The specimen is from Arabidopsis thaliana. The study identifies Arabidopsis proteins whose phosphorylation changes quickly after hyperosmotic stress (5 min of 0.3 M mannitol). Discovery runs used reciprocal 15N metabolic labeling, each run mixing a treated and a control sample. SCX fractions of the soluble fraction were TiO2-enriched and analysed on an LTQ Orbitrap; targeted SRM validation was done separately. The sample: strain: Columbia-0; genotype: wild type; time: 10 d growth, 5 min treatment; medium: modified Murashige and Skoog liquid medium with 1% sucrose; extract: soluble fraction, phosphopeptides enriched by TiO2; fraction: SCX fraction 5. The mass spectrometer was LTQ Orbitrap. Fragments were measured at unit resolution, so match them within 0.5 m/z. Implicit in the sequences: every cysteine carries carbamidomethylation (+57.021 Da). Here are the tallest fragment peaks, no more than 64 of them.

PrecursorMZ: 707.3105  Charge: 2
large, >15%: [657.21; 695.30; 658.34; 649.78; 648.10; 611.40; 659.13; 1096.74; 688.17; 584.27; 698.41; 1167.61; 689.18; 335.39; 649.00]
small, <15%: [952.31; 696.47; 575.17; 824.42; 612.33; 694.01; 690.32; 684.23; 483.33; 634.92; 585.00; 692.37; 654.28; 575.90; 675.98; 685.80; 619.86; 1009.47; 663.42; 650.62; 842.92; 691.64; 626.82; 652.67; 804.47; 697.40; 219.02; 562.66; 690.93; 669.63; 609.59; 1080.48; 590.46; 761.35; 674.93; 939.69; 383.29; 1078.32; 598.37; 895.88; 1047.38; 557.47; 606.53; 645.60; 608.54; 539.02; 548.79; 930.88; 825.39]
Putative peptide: FVASGGANVGDS[+79.9663]PR
How sure: 0.99
Mods: phosphorylation on S12; Monoisotopic mass: 1412.6086 Da; Matched intensity: 19%; Backbone bonds with an ion: 6 of 13
Peak assignments: y(5) (611.40), y(11) (1096.74), y(12) 2+ (584.27), precursor-H2O 2+ (698.41), y(12) (1167.61), y(9) (952.31), y(7) (824.42), y(6)-H2O (692.37), y(10) (1009.47), b(7) (590.46), y(11) 2+ (548.79), y(7) isotope (825.39)